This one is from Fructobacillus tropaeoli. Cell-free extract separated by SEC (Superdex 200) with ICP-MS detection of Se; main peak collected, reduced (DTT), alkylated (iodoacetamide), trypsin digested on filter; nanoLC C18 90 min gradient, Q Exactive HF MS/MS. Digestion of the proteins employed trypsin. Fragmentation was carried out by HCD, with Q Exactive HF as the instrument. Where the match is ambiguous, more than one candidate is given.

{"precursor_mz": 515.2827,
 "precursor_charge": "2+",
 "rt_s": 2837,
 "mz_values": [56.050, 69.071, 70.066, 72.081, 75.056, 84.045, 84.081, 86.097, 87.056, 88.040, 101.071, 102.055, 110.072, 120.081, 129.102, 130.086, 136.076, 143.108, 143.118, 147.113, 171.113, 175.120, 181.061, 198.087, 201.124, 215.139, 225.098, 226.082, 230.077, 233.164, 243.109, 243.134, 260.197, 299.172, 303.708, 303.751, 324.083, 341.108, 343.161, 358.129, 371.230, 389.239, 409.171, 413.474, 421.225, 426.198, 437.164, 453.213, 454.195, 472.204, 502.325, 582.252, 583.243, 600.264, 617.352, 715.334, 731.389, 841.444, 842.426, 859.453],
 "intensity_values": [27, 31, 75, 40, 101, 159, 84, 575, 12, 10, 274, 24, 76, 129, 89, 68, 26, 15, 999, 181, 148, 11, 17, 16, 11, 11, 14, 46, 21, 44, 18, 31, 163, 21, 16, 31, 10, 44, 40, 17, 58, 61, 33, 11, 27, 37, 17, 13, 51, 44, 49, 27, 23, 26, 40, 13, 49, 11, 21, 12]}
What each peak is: 84.045 = imm. E-H2O, 84.081 = imm. K-NH3, 86.097 = imm. L/I, 87.056 = imm. N, 88.040 = imm. D, 101.071 = imm. Q, 102.055 = imm. E, 129.102 = y_1-H2O, 130.086 = y_1-NH3, 143.118 = a_2, 147.113 = y_1, 171.113 = b_2, 215.139 = internal LE-CO, 230.077 = internal ND, 243.109 = internal QN, 243.134 = internal LE, 260.197 = y_2, 299.172 = b_3, 343.161 = internal NDL, 371.230 = y_3-H2O, 389.239 = y_3, 421.225 = y_7-H2O(2+), 472.204 = internal NDLE, 502.325 = y_4, 617.352 = y_5, 731.389 = y_6, 841.444 = y_7-H2O, 842.426 = y_7-NH3, 859.453 = y_7
Candidate peptides:
#1 GIQNDLEIK | secure, 99%
Modified residues: none; Elemental formula: C44H76N12O16; Calculated monoisotopic mass: 1028.5502 Da; Backbone bonds with an ion: 7 of 8; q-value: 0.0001; Protein: Glutamate--tRNA ligase (gltX, A0ABM9N0E0); Position in protein: 444-452; Order not shown by the fragments: G1-I2